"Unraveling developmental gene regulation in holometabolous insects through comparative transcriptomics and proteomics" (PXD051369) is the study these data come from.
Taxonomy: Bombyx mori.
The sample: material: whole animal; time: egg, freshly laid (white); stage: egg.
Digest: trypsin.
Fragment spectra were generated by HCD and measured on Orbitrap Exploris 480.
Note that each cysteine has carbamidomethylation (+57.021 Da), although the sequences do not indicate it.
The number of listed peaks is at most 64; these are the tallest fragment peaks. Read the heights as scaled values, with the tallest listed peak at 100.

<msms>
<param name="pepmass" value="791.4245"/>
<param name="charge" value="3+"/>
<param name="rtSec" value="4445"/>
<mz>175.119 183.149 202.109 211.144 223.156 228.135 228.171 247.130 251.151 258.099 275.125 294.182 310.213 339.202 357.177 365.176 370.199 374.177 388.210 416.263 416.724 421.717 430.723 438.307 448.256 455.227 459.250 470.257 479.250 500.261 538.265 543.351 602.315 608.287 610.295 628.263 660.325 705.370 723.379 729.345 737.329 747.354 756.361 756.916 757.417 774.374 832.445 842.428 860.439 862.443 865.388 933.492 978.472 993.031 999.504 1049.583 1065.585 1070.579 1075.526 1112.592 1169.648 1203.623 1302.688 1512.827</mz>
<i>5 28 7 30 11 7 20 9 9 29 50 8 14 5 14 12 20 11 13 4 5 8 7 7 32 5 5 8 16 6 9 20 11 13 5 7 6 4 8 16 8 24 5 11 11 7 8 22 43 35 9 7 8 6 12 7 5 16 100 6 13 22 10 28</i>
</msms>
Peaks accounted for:
  294.182 y2 +FK
  448.256 y4 +PG
  608.287 y5 +C
  737.329 y6 +E
  865.388 y7 +Q
  978.472 y8 +L
  1075.526 y9 +P
  538.265 y9(2+)
  1203.623 y10 +K
  602.315 y10(2+)
  1302.688 y11 +V
  1512.827 y13 +PI
  756.916 y13(2+)
  993.031 y18(2+)
  1049.583 y19(2+) +I
  275.125 b2 +HH
  388.210 b3 +I
  459.250 b4 +A
  660.325 b6 +SN
  747.354 b7 +S
  374.177 b7(2+)
  860.439 b8 +L
  430.723 b8(2+)
  479.250 b9(2+) +P
  1070.579 b10 +I
  1169.648 b11 +V
  370.199 b3-H2O
  729.345 b7-H2O
  365.176 b7-H2O(2+)
  842.428 b8-H2O
  421.717 b8-H2O(2+)
  247.130 a2
  832.445 a8
  183.149 LP-CO internal
  211.144 LP internal
  223.156 HI-CO internal
  228.171 VK internal
  251.151 HI internal
  310.213 PIV internal
  339.202 PLQ internal
  438.307 PIVK internal
  757.417 y13(2+)+i
Plausible peptides: {"HHIASNSLPIVKPLQECPGFK": 0.99}
Mods: only the fixed ones | Precursor error: +1.9 ppm | Matched intensity: 77% | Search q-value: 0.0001